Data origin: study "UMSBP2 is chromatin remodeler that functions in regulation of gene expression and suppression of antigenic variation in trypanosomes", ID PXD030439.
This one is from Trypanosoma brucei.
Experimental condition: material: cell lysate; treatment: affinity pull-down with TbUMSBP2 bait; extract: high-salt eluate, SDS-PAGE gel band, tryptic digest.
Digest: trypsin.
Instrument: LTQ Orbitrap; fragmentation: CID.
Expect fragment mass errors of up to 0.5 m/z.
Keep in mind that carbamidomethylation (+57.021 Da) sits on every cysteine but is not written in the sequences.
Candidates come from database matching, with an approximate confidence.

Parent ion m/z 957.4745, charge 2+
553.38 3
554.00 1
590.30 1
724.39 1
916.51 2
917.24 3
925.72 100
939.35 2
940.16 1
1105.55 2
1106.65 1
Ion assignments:
553.38  y9++
1105.55  y9
1106.65  y9 isotope
Rank 1: FAGM[Oxidation]ISADRMPGLQFTR (0.55)
Measured neutral mass: 1912.934 Da